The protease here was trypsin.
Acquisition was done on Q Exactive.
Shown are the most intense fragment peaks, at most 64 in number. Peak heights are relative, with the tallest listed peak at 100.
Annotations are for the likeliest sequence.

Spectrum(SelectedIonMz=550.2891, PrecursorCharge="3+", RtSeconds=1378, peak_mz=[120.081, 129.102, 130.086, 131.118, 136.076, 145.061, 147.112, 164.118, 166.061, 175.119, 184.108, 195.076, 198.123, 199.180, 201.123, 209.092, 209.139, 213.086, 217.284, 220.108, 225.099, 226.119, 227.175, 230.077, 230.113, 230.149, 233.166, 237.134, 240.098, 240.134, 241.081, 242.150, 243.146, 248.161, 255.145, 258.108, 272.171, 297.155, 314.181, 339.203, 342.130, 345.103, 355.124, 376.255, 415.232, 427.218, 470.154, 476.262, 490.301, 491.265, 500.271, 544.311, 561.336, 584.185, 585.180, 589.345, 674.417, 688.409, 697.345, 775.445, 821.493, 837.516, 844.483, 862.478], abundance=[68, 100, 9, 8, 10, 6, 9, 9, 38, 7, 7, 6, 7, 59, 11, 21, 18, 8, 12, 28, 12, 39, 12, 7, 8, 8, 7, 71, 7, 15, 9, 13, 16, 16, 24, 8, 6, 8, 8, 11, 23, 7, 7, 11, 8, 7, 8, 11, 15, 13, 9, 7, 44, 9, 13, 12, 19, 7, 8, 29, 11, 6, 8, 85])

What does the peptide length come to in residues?
14 residues long.

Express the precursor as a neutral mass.
In daltons, 1647.845, from (m/z − 1.00728) × 3.

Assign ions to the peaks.
147.112 y1 +K, 248.161 y2 +T, 376.255 y3 +K, 490.301 y4 +N, 561.336 y5 +A, 674.417 y6 +I, 821.493 y7 +F, 227.175 b2 +IL, 129.102 y1-H2O, 130.086 y1-NH3, 230.149 y2-H2O, 544.311 y5-NH3, 199.180 a2, 314.181 int(ANK), 345.103 int(NDD), 415.232 int(ANKT), 120.081 F immonium

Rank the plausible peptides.
ILQENDDFIANKTK
Estimated confidence: 99%

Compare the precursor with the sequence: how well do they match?
Expected m/z 550.2895; deviation -0.8 ppm.

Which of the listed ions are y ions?
y1, y2, y3, y4, y5, y6 and y7.

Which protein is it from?
Triosephosphate isomerase (AA0117_g3524, A0A177D4S7, Alternaria alternata), residues 100 to 113.

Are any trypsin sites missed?
No cut occurred after K12, so the count is 1.